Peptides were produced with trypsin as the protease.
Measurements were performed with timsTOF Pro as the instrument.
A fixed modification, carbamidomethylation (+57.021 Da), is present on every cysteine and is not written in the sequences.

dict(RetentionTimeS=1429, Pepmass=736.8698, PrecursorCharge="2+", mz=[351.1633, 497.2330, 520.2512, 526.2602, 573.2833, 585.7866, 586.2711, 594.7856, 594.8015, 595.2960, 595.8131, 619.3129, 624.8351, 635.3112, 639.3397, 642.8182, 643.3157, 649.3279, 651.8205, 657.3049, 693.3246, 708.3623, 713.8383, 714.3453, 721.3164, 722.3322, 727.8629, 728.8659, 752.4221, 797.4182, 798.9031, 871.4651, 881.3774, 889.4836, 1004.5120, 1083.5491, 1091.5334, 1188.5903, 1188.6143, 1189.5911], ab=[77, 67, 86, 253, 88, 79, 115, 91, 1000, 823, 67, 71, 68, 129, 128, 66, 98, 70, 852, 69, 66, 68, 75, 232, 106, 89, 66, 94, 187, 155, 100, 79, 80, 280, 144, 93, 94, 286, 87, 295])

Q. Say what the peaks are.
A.
y4 526.26
y5 639.34
y6 752.42
y7 889.48
y8 1004.51
y9 1091.53
y10 1188.59
y10^2 594.80
y11^2 651.82
y12^2 708.36
b7 721.32
y7-H2O 871.47
y10-H2O^2 585.79
y11-H2O^2 642.82
y11-NH3^2 643.32
a7 693.32
prec-H2O^2 727.86
y10 isotope 1189.59

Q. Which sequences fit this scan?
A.
1) GINPSDHLITSYR: 0.99

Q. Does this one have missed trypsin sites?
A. No, none.

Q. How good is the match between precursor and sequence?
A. The calculated m/z equals 736.8782; accordingly, the error equals -11.5 ppm.

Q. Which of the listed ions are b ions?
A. b7.